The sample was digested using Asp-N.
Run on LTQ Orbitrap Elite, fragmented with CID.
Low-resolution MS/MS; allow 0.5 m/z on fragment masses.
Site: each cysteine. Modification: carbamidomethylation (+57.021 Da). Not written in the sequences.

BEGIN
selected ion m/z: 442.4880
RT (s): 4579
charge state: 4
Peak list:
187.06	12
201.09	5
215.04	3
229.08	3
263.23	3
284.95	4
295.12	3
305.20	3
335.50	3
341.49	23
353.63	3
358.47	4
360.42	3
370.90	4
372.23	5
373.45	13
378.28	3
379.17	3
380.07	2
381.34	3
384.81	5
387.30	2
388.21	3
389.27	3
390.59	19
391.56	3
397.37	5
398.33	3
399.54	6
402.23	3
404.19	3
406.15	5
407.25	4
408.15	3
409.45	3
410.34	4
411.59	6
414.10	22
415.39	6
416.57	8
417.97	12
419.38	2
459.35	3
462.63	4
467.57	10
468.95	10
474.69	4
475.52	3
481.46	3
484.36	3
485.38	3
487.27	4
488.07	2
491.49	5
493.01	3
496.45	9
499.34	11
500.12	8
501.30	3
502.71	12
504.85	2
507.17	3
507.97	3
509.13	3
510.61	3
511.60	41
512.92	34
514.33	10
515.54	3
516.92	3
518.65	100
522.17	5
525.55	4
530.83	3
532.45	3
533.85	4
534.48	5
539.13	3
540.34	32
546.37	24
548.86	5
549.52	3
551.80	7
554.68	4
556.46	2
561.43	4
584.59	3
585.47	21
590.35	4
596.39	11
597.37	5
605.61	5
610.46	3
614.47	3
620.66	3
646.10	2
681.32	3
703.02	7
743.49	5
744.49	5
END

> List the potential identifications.
  DVMRSTKDMLKKALM (confidence 99%)

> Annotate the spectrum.
518.65 (y13^3+) | 540.34 (b14^3+) | 187.06 (a2) | 417.97 (y7^2+) | 467.57 (b8^2+) | 263.23 (y2) | 215.04 (b2)

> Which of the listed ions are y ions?
y2, y7 and y13.

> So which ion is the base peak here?
m/z 518.65 corresponds to y13^3+, i.e. the last 13 residues (MRSTKDMLKKALM), charge 3+.

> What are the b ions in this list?
b2, b8 and b14.